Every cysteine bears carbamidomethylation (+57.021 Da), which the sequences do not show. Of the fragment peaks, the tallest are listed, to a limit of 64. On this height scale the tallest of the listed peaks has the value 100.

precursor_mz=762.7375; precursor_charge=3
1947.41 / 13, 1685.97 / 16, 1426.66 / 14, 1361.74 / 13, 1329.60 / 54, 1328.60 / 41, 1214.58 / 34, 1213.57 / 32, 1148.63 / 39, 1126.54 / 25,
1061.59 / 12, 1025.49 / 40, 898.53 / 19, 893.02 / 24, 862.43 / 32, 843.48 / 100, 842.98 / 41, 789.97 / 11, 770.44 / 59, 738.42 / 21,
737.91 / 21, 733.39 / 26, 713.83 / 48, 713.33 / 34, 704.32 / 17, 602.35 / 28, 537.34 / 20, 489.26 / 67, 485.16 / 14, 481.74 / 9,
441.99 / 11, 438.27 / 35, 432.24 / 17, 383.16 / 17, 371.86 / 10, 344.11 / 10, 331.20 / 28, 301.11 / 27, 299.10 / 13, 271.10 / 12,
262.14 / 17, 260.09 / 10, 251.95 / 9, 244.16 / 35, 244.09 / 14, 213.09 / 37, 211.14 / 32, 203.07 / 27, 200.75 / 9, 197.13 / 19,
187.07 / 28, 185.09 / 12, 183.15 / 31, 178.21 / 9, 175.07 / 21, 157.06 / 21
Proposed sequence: SDGGGEVPILNVSYKPQTISPK (confident)
Mods: none | Elemental formula: C101H164N26O34 | Precursor mass error: +0.2 ppm | Cleavages seen: 11 of 21 | Protein: ATP-binding cassette sub-family E member 1 (ABCE1, A0A671TQV9) | Observed mass: 2285.191 Da | Order not fixed by the main ion series: S1-D2, G4-V7, P8-I9, N11-V12, P16-I19, P21-K22
Fragment annotation:
ion	m/z
a2	175.07
b2	203.07
int(GGE)	244.09
y2	244.16
b3	260.09
b4-H2O	299.10
int(GGGE)	301.11
y3	331.20
int(PILN)	438.27
b6-H2O	485.16
int(PILNV)	537.34
y13++	737.91
y7	770.44
y15++	842.98
b17-H2O++	862.43
y8	898.53
y9	1061.59
y10	1148.63
y12	1361.74

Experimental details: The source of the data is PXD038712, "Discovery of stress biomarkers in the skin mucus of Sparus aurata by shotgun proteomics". Source species: Sparus aurata. For digestion, trypsin was used. The mass spectrometer used for acquisition was Q Exactive.